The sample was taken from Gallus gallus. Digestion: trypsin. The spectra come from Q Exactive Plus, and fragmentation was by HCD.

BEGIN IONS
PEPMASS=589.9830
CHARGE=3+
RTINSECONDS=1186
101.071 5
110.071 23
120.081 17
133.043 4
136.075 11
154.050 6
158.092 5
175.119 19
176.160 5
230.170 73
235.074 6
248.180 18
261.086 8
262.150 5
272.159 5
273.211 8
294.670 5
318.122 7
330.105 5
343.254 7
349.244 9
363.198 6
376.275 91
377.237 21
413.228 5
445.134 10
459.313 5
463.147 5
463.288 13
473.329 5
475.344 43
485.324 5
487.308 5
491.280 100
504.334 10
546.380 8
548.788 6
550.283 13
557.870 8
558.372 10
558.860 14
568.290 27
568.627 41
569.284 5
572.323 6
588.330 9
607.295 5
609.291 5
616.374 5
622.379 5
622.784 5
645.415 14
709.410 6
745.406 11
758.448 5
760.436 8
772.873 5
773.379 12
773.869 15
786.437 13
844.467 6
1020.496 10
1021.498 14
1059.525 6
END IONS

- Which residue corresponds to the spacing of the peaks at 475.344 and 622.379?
  The interval measures 147.035 and matches methionine (M) with oxidation, residue mass 147.035.

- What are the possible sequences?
  [+229.1629]-FNPPTGTDSM[+15.9949]VK[+229.1629]
Assignment confidence: 0.99
Alternatives: none

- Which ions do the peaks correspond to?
  120.08	imm F
230.17	cleaved tag
349.24	a(1)+
376.28	y(1)+
377.24	b(1)+
463.29	a(2)+
475.34	y(2)+
491.28	b(2)+
588.33	b(3)+
622.38	y(3)+
645.42	y(4)-CH4SO+
709.41	y(4)+
760.44	y(5)-CH4SO+
786.44	b(5)+
1059.53	b(8)+